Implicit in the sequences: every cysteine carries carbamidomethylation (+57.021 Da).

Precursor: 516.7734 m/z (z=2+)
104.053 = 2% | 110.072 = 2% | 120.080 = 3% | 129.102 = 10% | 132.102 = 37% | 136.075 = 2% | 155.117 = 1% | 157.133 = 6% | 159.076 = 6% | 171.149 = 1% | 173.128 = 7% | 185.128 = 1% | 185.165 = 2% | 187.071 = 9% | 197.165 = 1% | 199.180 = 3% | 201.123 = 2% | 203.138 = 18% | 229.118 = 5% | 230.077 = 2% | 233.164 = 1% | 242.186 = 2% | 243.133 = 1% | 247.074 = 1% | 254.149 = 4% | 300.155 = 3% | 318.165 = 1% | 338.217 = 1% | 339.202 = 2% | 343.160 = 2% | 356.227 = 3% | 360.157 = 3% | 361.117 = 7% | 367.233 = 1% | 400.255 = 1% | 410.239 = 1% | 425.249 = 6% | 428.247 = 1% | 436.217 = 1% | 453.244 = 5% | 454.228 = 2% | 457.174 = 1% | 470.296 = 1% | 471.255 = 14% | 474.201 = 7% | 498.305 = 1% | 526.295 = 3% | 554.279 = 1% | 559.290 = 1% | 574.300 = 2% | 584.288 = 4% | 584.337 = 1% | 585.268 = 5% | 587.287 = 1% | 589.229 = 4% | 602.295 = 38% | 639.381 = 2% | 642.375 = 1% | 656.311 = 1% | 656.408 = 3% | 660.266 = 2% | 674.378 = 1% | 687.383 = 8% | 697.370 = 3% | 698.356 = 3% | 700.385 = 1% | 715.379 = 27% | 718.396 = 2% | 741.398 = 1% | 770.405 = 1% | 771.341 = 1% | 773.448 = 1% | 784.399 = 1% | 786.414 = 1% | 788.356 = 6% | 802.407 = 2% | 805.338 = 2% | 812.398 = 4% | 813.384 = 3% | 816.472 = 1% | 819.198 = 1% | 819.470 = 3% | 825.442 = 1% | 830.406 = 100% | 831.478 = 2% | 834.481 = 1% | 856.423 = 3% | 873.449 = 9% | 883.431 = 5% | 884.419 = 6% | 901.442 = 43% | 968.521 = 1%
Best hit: KLNDMIDAI, 99%
Modified residues: none
Elemental formula: C44H77N11O15S
Calculated monoisotopic mass: 1031.5321 Da
Share of listed intensity explained: 78%
Source protein: Gametogenetin-binding protein 2 (GGNBP2, Q9H3C7)
Residues: 145-153
Peak identities: 104.053 [immonium M] | 132.102 [y1] | 159.076 [int DA-CO] | 185.128 [y2-H2O] | 187.071 [int DA] | 201.123 [int ID-CO] | 203.138 [y2] | 229.118 [int ID] | 230.077 [int ND] | 242.186 [b2] | 247.074 [int DM] | 300.155 [y3-H2O] | 318.165 [y3] | 338.217 [b3-H2O] | 339.202 [b3-NH3] | 343.160 [int LND] | 356.227 [b3] | 360.157 [int DMI] | 361.117 [int NDM] | 453.244 [b4-H2O] | 454.228 [b4-NH3] | 471.255 [b4] | 474.201 [int LNDM] | 574.300 [a5] | 584.288 [b5-H2O] | 585.268 [b5-NH3] | 602.295 [b5] | 687.383 [a6] | 697.370 [b6-H2O] | 698.356 [b6-NH3] | 715.379 [b6] | 802.407 [a7] | 812.398 [b7-H2O] | 813.384 [b7-NH3] | 830.406 [b7] | 873.449 [a8] | 883.431 [b8-H2O] | 884.419 [b8-NH3] | 901.442 [b8]

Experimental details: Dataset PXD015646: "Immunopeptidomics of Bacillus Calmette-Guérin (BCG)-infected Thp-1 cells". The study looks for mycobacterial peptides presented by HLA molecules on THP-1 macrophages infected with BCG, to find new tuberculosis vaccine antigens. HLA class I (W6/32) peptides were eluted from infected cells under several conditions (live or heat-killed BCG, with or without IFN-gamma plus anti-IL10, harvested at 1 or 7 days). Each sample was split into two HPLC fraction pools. Experimental condition: organism: Homo sapiens infected with Mycobacterium bovis BCG; strain: THP-1; material: macrophage-like cells (PMA-differentiated); treatment: infection with BCG-GFP; extract: HLA class I-bound peptides (W6/32 immunoprecipitation); fraction: pooled even HPLC fractions. These are peptides measured without any protease digest. Measured on Orbitrap Fusion Lumos.